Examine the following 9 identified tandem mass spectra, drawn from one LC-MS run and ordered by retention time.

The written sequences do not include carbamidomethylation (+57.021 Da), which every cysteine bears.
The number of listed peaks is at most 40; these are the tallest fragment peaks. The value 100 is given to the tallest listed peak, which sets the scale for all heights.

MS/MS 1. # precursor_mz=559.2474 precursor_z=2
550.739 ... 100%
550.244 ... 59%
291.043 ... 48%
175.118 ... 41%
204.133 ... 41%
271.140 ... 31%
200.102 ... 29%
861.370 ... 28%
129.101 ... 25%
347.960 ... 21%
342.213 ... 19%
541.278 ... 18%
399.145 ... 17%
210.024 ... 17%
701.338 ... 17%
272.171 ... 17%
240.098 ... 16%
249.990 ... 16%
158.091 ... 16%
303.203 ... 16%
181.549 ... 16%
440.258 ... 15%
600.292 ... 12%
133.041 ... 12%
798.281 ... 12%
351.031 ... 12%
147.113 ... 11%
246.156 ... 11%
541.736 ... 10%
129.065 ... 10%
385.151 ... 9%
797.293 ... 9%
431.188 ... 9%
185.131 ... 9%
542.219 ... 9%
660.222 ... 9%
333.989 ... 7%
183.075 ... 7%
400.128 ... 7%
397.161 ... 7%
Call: QQCTCHVGK [very strong]
Explained intensity: 50%
Bonds covered: 7 of 8
Ion assignments:
550.739 ... 100% "parent-NH3^2+"
550.244 ... 59% "parent-H2O^2+"
291.043 ... 48% "?"
175.118 ... 41% "?"
204.133 ... 41% "y2"
271.140 ... 31% "?"
200.102 ... 29% "?"
861.370 ... 28% "y7"
129.101 ... 25% "y1-H2O"
347.960 ... 21% "?"
342.213 ... 19% "?"
541.278 ... 18% "?"
399.145 ... 17% "b3-H2O"
210.024 ... 17% "?"
701.338 ... 17% "y6"
272.171 ... 17% "?"
240.098 ... 16% "b2-NH3"
249.990 ... 16% "?"
158.091 ... 16% "?"
303.203 ... 16% "y3"
181.549 ... 16% "?"
440.258 ... 15% "y4"
600.292 ... 12% "y5"
133.041 ... 12% "C(cam) immonium"
798.281 ... 12% "?"
351.031 ... 12% "?"
147.113 ... 11% "y1"
246.156 ... 11% "?"
541.736 ... 10% "?"
129.065 ... 10% "?"
385.151 ... 9% "?"
797.293 ... 9% "?"
431.188 ... 9% "y7^2+"
185.131 ... 9% "?"
542.219 ... 9% "?"
660.222 ... 9% "b5-H2O"
333.989 ... 7% "?"
183.075 ... 7% "?"
400.128 ... 7% "b3-NH3"
397.161 ... 7% "?"

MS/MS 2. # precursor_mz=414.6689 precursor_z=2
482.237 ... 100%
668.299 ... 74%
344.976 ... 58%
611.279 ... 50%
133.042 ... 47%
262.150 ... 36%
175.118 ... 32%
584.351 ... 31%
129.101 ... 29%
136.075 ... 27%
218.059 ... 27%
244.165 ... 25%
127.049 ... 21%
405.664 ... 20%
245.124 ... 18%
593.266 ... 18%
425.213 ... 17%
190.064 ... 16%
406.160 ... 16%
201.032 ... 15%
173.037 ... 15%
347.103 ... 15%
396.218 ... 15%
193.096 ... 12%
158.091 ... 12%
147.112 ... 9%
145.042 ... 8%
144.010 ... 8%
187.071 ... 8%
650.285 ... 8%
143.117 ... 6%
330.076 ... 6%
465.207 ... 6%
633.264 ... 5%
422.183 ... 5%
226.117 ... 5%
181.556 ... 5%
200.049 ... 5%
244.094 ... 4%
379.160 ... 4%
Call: CGEGYSR [very strong]
Explained intensity: 66%
Bonds covered: 6 of 6
Ion assignments:
482.237 ... 100% "y4"
668.299 ... 74% "y6"
344.976 ... 58% "?"
611.279 ... 50% "y5"
133.042 ... 47% "a1"
262.150 ... 36% "y2"
175.118 ... 32% "y1"
584.351 ... 31% "?"
129.101 ... 29% "?"
136.075 ... 27% "Y immonium"
218.059 ... 27% "b2"
244.165 ... 25% "?"
127.049 ... 21% "?"
405.664 ... 20% "parent-H2O^2+"
245.124 ... 18% "y2-NH3"
593.266 ... 18% "y5-H2O"
425.213 ... 17% "y3"
190.064 ... 16% "a2"
406.160 ... 16% "parent-NH3^2+"
201.032 ... 15% "?"
173.037 ... 15% "?"
347.103 ... 15% "b3"
396.218 ... 15% "?"
193.096 ... 12% "?"
158.091 ... 12% "y1-NH3"
147.112 ... 9% "?"
145.042 ... 8% "?"
144.010 ... 8% "?"
187.071 ... 8% "int GE"
650.285 ... 8% "y6-H2O"
143.117 ... 6% "?"
330.076 ... 6% "?"
465.207 ... 6% "y4-NH3"
633.264 ... 5% "?"
422.183 ... 5% "?"
226.117 ... 5% "?"
181.556 ... 5% "?"
200.049 ... 5% "b2-H2O"
244.094 ... 4% "int GEG"
379.160 ... 4% "?"

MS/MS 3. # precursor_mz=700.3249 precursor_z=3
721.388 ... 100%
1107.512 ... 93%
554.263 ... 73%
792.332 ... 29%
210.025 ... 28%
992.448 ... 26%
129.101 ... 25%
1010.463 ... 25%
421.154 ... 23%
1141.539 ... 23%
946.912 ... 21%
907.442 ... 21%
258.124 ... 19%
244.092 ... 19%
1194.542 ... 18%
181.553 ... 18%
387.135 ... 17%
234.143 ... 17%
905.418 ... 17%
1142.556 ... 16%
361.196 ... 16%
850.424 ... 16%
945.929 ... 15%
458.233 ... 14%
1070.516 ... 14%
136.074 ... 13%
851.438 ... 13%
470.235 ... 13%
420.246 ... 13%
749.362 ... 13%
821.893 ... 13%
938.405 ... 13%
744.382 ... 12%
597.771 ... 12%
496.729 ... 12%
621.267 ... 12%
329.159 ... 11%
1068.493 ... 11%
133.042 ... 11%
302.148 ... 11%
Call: DQKPYCISPCEPGFSVSK [very strong]
Explained intensity: 67%
Bonds covered: 9 of 17
Ion assignments:
721.388 ... 100% "y7"
1107.512 ... 93% "y10"
554.263 ... 73% "y10^2+"
792.332 ... 29% "b6"
210.025 ... 28% "?"
992.448 ... 26% "b8"
129.101 ... 25% "y1-H2O"
1010.463 ... 25% "y9"
421.154 ... 23% "int PYC"
1141.539 ... 23% "?"
946.912 ... 21% "?"
907.442 ... 21% "?"
258.124 ... 19% "?"
244.092 ... 19% "b2"
1194.542 ... 18% "y11"
181.553 ... 18% "?"
387.135 ... 17% "int PCE"
234.143 ... 17% "y2"
905.418 ... 17% "b7"
1142.556 ... 16% "?"
361.196 ... 16% "y7^2+"
850.424 ... 16% "y8"
945.929 ... 15% "?"
458.233 ... 14% "?"
1070.516 ... 14% "?"
136.074 ... 13% "Y immonium"
851.438 ... 13% "?"
470.235 ... 13% "?"
420.246 ... 13% "y4"
749.362 ... 13% "?"
821.893 ... 13% "?"
938.405 ... 13% "?"
744.382 ... 12% "?"
597.771 ... 12% "y11^2+"
496.729 ... 12% "b8^2+"
621.267 ... 12% "int PYCIS"
329.159 ... 11% "?"
1068.493 ... 11% "?"
133.042 ... 11% "C(cam) immonium"
302.148 ... 11% "int PGF"

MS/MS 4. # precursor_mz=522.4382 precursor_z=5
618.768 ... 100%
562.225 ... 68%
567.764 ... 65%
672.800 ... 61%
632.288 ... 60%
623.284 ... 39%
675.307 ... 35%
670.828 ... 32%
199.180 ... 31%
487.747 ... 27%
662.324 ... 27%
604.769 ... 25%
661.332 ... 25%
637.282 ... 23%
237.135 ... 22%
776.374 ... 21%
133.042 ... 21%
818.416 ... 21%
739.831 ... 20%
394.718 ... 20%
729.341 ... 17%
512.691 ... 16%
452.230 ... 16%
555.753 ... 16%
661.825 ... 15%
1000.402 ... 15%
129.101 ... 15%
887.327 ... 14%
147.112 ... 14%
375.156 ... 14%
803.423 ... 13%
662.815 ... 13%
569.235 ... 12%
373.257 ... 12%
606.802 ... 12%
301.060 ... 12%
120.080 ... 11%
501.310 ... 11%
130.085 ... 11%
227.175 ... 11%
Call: HRDLAGHCYYALCSQDCQVVR [strong]
Explained intensity: 18%
Bonds covered: 7 of 20
Ion assignments:
618.768 ... 100% "?"
562.225 ... 68% "?"
567.764 ... 65% "?"
672.800 ... 61% "b11^2+"
632.288 ... 60% "?"
623.284 ... 39% "?"
675.307 ... 35% "?"
670.828 ... 32% "?"
199.180 ... 31% "?"
487.747 ... 27% "?"
662.324 ... 27% "?"
604.769 ... 25% "?"
661.332 ... 25% "?"
637.282 ... 23% "b10^2+"
237.135 ... 22% "?"
776.374 ... 21% "y6"
133.042 ... 21% "C(cam) immonium"
818.416 ... 21% "?"
739.831 ... 20% "?"
394.718 ... 20% "?"
729.341 ... 17% "b12^2+"
512.691 ... 16% "?"
452.230 ... 16% "?"
555.753 ... 16% "b9^2+"
661.825 ... 15% "?"
1000.402 ... 15% "?"
129.101 ... 15% "?"
887.327 ... 14% "?"
147.112 ... 14% "?"
375.156 ... 14% "?"
803.423 ... 13% "?"
662.815 ... 13% "?"
569.235 ... 12% "?"
373.257 ... 12% "y3"
606.802 ... 12% "?"
301.060 ... 12% "?"
120.080 ... 11% "?"
501.310 ... 11% "y4"
130.085 ... 11% "?"
227.175 ... 11% "?"

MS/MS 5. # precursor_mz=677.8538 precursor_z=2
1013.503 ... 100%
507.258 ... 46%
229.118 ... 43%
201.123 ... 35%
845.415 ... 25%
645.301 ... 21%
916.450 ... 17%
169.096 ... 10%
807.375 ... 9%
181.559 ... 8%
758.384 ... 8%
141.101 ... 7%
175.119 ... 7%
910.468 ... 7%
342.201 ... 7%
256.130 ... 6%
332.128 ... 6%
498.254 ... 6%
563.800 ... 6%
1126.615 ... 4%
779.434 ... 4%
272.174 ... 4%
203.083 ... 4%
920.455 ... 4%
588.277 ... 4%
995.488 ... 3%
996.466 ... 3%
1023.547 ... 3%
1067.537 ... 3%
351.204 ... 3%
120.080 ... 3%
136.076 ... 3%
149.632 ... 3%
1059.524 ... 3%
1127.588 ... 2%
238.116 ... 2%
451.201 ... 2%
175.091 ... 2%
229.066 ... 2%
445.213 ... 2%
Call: DLLPASLGSYYR [very strong]
Explained intensity: 81%
Bonds covered: 8 of 11
Ion assignments:
1013.503 ... 100% "y9"
507.258 ... 46% "y9^2+"
229.118 ... 43% "b2"
201.123 ... 35% "a2"
845.415 ... 25% "y7"
645.301 ... 21% "y5"
916.450 ... 17% "y8"
169.096 ... 10% "int PA"
807.375 ... 9% "?"
181.559 ... 8% "?"
758.384 ... 8% "y6"
141.101 ... 7% "int PA-CO"
175.119 ... 7% "y1"
910.468 ... 7% "?"
342.201 ... 7% "b3"
256.130 ... 6% "int PAS"
332.128 ... 6% "?"
498.254 ... 6% "y9-H2O^2+"
563.800 ... 6% "y10^2+"
1126.615 ... 4% "?"
779.434 ... 4% "?"
272.174 ... 4% "?"
203.083 ... 4% "?"
920.455 ... 4% "?"
588.277 ... 4% "y4"
995.488 ... 3% "y9-H2O"
996.466 ... 3% "?"
1023.547 ... 3% "?"
1067.537 ... 3% "?"
351.204 ... 3% "?"
120.080 ... 3% "?"
136.076 ... 3% "Y immonium"
149.632 ... 3% "?"
1059.524 ... 3% "?"
1127.588 ... 2% "?"
238.116 ... 2% "?"
451.201 ... 2% "?"
175.091 ... 2% "?"
229.066 ... 2% "?"
445.213 ... 2% "?"

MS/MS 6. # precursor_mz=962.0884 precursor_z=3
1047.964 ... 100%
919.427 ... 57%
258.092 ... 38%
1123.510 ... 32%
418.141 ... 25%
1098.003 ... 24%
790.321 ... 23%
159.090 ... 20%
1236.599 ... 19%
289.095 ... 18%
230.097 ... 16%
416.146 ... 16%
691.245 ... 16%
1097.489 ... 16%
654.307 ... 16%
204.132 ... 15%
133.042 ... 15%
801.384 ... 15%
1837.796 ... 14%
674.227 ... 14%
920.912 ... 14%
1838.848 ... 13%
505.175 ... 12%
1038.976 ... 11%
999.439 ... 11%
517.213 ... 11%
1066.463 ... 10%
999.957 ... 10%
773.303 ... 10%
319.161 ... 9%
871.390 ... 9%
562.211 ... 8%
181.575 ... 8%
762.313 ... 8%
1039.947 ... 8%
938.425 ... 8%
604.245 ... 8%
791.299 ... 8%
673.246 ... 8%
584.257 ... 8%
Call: WSCQEVPCPGTCSVLGGAHFSTFDGK [strong]
Explained intensity: 65%
Bonds covered: 12 of 25
Ion assignments:
1047.964 ... 100% "y20^2+"
919.427 ... 57% "y18^2+"
258.092 ... 38% "?"
1123.510 ... 32% "y11"
418.141 ... 25% "?"
1098.003 ... 24% "?"
790.321 ... 23% "b6"
159.090 ... 20% "W immonium"
1236.599 ... 19% "y12"
289.095 ... 18% "int CQ"
230.097 ... 16% "?"
416.146 ... 16% "b3-H2O"
691.245 ... 16% "b5"
1097.489 ... 16% "y21^2+"
654.307 ... 16% "y6"
204.132 ... 15% "y2"
133.042 ... 15% "C(cam) immonium"
801.384 ... 15% "y7"
1837.796 ... 14% "?"
674.227 ... 14% "b5-NH3"
920.912 ... 14% "?"
1838.848 ... 13% "?"
505.175 ... 12% "?"
1038.976 ... 11% "y20-H2O^2+"
999.439 ... 11% "y19^2+"
517.213 ... 11% "?"
1066.463 ... 10% "?"
999.957 ... 10% "?"
773.303 ... 10% "b6-NH3"
319.161 ... 9% "y3"
871.390 ... 9% "?"
562.211 ... 8% "b4"
181.575 ... 8% "?"
762.313 ... 8% "?"
1039.947 ... 8% "?"
938.425 ... 8% "y8"
604.245 ... 8% "?"
791.299 ... 8% "?"
673.246 ... 8% "b5-H2O"
584.257 ... 8% "?"

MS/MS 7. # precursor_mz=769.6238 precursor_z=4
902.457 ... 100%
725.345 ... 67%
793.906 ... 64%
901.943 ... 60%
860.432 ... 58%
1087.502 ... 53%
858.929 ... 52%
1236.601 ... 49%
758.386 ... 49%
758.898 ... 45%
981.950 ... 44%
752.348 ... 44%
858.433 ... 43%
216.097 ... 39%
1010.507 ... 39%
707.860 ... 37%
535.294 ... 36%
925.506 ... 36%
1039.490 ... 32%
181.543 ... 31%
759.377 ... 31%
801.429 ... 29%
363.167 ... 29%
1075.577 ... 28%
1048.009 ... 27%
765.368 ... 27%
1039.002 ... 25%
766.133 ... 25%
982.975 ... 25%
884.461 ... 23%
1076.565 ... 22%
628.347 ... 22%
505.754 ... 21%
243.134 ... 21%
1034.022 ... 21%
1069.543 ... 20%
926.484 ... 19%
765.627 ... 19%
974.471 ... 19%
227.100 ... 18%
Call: KKGETWATPNCSEATCEGNNVISLRPR [strong]
Explained intensity: 45%
Bonds covered: 8 of 26
Ion assignments:
902.457 ... 100% "b8"
725.345 ... 67% "y19^3+"
793.906 ... 64% "y14^2+"
901.943 ... 60% "y16^2+"
860.432 ... 58% "?"
1087.502 ... 53% "y19^2+"
858.929 ... 52% "y15^2+ M+1"
1236.601 ... 49% "?"
758.386 ... 49% "y13^2+"
758.898 ... 45% "?"
981.950 ... 44% "y17^2+"
752.348 ... 44% "?"
858.433 ... 43% "y15^2+"
216.097 ... 39% "?"
1010.507 ... 39% "?"
707.860 ... 37% "y12^2+"
535.294 ... 36% "?"
925.506 ... 36% "?"
1039.490 ... 32% "?"
181.543 ... 31% "?"
759.377 ... 31% "?"
801.429 ... 29% "b7"
363.167 ... 29% "?"
1075.577 ... 28% "?"
1048.009 ... 27% "?"
765.368 ... 27% "parent-NH3^4+"
1039.002 ... 25% "?"
766.133 ... 25% "?"
982.975 ... 25% "?"
884.461 ... 23% "b8-H2O"
1076.565 ... 22% "?"
628.347 ... 22% "?"
505.754 ... 21% "?"
243.134 ... 21% "?"
1034.022 ... 21% "?"
1069.543 ... 20% "?"
926.484 ... 19% "?"
765.627 ... 19% "?"
974.471 ... 19% "?"
227.100 ... 18% "?"

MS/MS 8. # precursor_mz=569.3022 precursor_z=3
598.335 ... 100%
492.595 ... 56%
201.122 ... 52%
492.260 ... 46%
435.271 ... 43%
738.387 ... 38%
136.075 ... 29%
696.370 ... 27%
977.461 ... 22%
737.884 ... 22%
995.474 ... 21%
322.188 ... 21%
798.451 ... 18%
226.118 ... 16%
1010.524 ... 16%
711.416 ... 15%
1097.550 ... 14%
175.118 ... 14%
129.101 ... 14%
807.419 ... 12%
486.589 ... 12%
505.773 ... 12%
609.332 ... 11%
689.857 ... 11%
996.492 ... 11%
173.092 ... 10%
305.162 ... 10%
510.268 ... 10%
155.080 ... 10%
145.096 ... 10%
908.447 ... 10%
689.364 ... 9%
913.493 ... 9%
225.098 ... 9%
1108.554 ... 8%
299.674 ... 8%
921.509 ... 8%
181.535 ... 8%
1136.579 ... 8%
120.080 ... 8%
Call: ATISHVSPDSLYLFR [very strong]
Explained intensity: 71%
Bonds covered: 11 of 14
Ion assignments:
598.335 ... 100% "y4"
492.595 ... 56% "?"
201.122 ... 52% "int IS"
492.260 ... 46% "b5-H2O"
435.271 ... 43% "y3"
738.387 ... 38% "?"
136.075 ... 29% "Y immonium"
696.370 ... 27% "b7"
977.461 ... 22% "b10-H2O"
737.884 ... 22% "?"
995.474 ... 21% "b10"
322.188 ... 21% "y2"
798.451 ... 18% "y6"
226.118 ... 16% "?"
1010.524 ... 16% "y8"
711.416 ... 15% "y5"
1097.550 ... 14% "y9"
175.118 ... 14% "y1"
129.101 ... 14% "?"
807.419 ... 12% "?"
486.589 ... 12% "?"
505.773 ... 12% "y8^2+"
609.332 ... 11% "b6"
689.857 ... 11% "?"
996.492 ... 11% "?"
173.092 ... 10% "b2"
305.162 ... 10% "y2-NH3"
510.268 ... 10% "b5"
155.080 ... 10% "b2-H2O"
145.096 ... 10% "a2"
908.447 ... 10% "b9"
689.364 ... 9% "?"
913.493 ... 9% "y7"
225.098 ... 9% "int SH"
1108.554 ... 8% "b11"
299.674 ... 8% "y4^2+"
921.509 ... 8% "?"
181.535 ... 8% "?"
1136.579 ... 8% "?"
120.080 ... 8% "F immonium"

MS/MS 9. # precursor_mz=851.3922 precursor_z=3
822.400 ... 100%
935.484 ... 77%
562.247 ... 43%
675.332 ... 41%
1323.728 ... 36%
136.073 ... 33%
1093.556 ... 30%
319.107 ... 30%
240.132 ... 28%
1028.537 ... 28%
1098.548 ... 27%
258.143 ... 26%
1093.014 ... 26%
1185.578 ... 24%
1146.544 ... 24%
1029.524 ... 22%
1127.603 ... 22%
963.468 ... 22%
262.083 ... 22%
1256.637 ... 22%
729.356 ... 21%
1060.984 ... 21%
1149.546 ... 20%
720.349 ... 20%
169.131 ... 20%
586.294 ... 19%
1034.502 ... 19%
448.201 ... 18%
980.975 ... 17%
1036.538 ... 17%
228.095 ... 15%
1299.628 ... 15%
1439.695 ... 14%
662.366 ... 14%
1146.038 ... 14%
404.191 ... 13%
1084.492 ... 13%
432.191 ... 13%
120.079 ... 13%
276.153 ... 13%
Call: TCGLCGDFNGM(+15.99)PVVSELLSHNTK [strong]
Explained intensity: 27%
Bonds covered: 8 of 22
Ion assignments:
822.400 ... 100% "?"
935.484 ... 77% "?"
562.247 ... 43% "?"
675.332 ... 41% "?"
1323.728 ... 36% "y12"
136.073 ... 33% "?"
1093.556 ... 30% "?"
319.107 ... 30% "b3"
240.132 ... 28% "?"
1028.537 ... 28% "y9"
1098.548 ... 27% "?"
258.143 ... 26% "?"
1093.014 ... 26% "?"
1185.578 ... 24% "?"
1146.544 ... 24% "y21^2+ M+1"
1029.524 ... 22% "?"
1127.603 ... 22% "y10"
963.468 ... 22% "?"
262.083 ... 22% "b2"
1256.637 ... 22% "?"
729.356 ... 21% "?"
1060.984 ... 21% "y19^2+"
1149.546 ... 20% "?"
720.349 ... 20% "?"
169.131 ... 20% "?"
586.294 ... 19% "y5"
1034.502 ... 19% "?"
448.201 ... 18% "?"
980.975 ... 17% "y18^2+"
1036.538 ... 17% "?"
228.095 ... 15% "?"
1299.628 ... 15% "?"
1439.695 ... 14% "?"
662.366 ... 14% "y12^2+"
1146.038 ... 14% "y21^2+"
404.191 ... 13% "?"
1084.492 ... 13% "?"
432.191 ... 13% "b4"
120.079 ... 13% "F immonium"
276.153 ... 13% "?"

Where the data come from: The sample is from Homo sapiens. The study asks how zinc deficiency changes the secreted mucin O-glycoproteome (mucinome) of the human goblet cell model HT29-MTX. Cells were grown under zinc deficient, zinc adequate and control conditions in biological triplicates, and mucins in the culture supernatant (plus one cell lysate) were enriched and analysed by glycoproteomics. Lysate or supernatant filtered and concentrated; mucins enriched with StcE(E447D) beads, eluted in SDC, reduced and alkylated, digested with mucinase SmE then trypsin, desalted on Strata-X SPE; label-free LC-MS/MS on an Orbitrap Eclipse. Peptides were produced with trypsin as the protease. Spectra from Orbitrap Eclipse, fragmentation method HCD.